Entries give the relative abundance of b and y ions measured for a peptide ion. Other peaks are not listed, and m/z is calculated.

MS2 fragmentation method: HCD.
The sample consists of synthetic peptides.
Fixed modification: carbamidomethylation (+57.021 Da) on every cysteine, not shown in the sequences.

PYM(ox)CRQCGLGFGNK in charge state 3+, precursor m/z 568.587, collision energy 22
	147.11; 80 y1
	233.13; 182 y4^2
	261.12; 125 b2
	318.18; 11 y3
	362.65; 34 b5^2
	408.16; 45 b3
	426.68; 45 b6^2
	506.69; 68 b7^2
	522.27; 102 y5
	568.79; 1000 y10^2
	591.75; 114 b9^2
	620.26; 34 b10^2
	648.80; 182 y11^2
	692.37; 45 y7
	693.79; 80 b11^2
	722.32; 920 y12^2
	779.32; 114 b13^2
	803.85; 557 y13^2
	852.40; 23 y8

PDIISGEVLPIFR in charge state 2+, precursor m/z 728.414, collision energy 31
	175.12; 80 y1
	213.09; 650 b2
	322.19; 20 y2
	326.17; 820 b3
	439.26; 130 b4
	526.29; 80 b5
	532.32; 270 y4
	583.31; 20 b6
	645.41; 170 y5
	712.35; 50 b7
	744.48; 160 y6
	811.42; 60 b8
	873.52; 80 y7
	924.50; 30 b9
	930.54; 440 y8
	1017.57; 1000 y9
	1130.66; 400 y10
	1243.74; 90 y11
	1358.77; 60 y12

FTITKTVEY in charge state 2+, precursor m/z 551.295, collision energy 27
	182.08; 710 y1
	249.12; 570 b2
	311.12; 80 y2
	427.24; 60 y7^2
	460.76; 120 b8^2
	463.26; 50 b4
	591.35; 40 b5
	639.33; 200 y5
	692.40; 50 b6
	740.38; 700 y6
	791.47; 120 b7
	853.47; 1000 y7
	920.51; 300 b8
	954.51; 260 y8

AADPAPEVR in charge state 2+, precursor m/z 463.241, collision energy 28
	143.08; 320 b2
	175.12; 20 y1
	250.65; 80 y4^2
	258.11; 330 b3
	274.19; 90 y2
	286.16; 40 y5^2
	334.69; 860 y6^2
	355.16; 30 b4
	392.20; 290 y7^2
	403.23; 10 y3
	426.20; 40 b5
	500.28; 690 y4
	571.32; 170 y5
	668.37; 1000 y6
	783.40; 190 y7
	854.44; 10 y8

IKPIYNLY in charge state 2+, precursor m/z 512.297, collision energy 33
	182.08; 1000 y1
	242.19; 240 b2
	295.17; 340 y2
	339.24; 30 b3
	365.22; 30 b6^2
	729.43; 330 b6
	782.41; 230 y6
	842.51; 150 b7
	910.50; 130 y7

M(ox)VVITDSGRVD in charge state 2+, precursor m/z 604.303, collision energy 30
	134.04; 20 y1
	247.11; 810 b2
	346.18; 990 b3
	431.72; 10 y8^2
	446.24; 40 y4
	459.26; 80 b4
	533.27; 280 y5
	537.78; 10 b10^2
	560.31; 20 b5
	648.29; 210 y6
	749.34; 800 y7
	862.43; 1000 y8
	961.49; 900 y9
	975.49; 10 b9
	1060.56; 50 y10

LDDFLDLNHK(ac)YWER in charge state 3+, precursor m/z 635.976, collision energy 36
	175.12; 620 y1
	229.12; 660 b2
	304.16; 250 y2
	344.15; 480 b3
	412.21; 30 y5^2
	480.74; 470 y6^2
	490.24; 440 y3
	491.21; 230 b4
	537.76; 220 y7^2
	594.30; 270 y8^2
	604.30; 20 b5
	651.81; 430 y9^2
	653.30; 990 y4
	708.36; 370 y10^2
	708.84; 150 b11^2
	719.32; 20 b6
	781.89; 260 y11^2
	823.41; 1000 y5
	839.40; 220 y12^2
	896.92; 180 y13^2
	960.47; 880 y6
	1074.51; 810 y7
	1187.60; 320 y8
	1302.62; 710 y9
	1415.71; 170 y10

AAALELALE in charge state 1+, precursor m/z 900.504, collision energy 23
	327.20; 30 b4
	445.27; 60 y4
	456.25; 110 b5
	569.33; 400 b6
	574.31; 50 y5
	640.37; 1000 b7
	687.39; 40 y6
	753.45; 960 b8

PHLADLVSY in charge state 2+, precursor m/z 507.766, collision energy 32
	182.08; 980 y1
	235.12; 440 b2
	269.11; 1000 y2
	348.20; 130 b3
	419.24; 90 b4
	534.27; 430 b5
	647.35; 770 b6
	746.42; 360 b7
	833.45; 120 b8

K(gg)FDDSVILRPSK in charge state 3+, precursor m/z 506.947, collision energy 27
	147.11; 310 y1
	234.14; 30 y2
	300.70; 50 y5^2
	331.20; 150 y3
	357.24; 270 y6^2
	390.21; 80 b2
	406.77; 90 y7^2
	450.29; 360 y8^2
	487.30; 270 y4
	505.24; 60 b3
	507.80; 170 y9^2
	565.31; 710 y10^2
	594.82; 120 b9^2
	600.38; 1000 y5
	620.27; 130 b4
	638.85; 550 y11^2
	686.86; 90 b11^2
	707.30; 570 b5
	713.47; 930 y6
	806.37; 510 b6
	812.54; 80 y7
	919.45; 80 b7

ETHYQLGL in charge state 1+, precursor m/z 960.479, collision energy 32
	189.12; 80 y2
	368.16; 1000 b3
	531.22; 570 b4
	659.28; 710 b5
	730.39; 100 y6
	772.36; 230 b6
	829.38; 170 b7

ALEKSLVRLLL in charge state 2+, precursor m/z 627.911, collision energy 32
	132.10; 22 y1
	185.13; 326 b2
	245.19; 33 y2
	314.17; 76 b3
	371.23; 22 b7^2
	442.27; 43 b4
	449.28; 98 b8^2
	471.33; 239 y8^2
	505.82; 87 b9^2
	514.37; 120 y4
	529.30; 65 b5
	535.85; 196 y9^2
	562.36; 185 b10^2
	592.39; 120 y10^2
	613.44; 163 y5
	642.38; 22 b6
	726.52; 250 y6
	741.45; 33 b7
	813.56; 1000 y7
	897.55; 33 b8
	941.65; 359 y8
	1010.64; 22 b9
	1070.69; 293 y9
	1123.72; 11 b10

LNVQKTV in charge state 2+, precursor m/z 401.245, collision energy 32
	118.09; 310 y1
	219.13; 180 y2
	228.13; 1000 b2
	327.20; 140 b3
	347.23; 690 y3
	455.26; 30 b4
	475.29; 280 y4
	574.36; 170 y5
	684.40; 120 b6
	688.40; 190 y6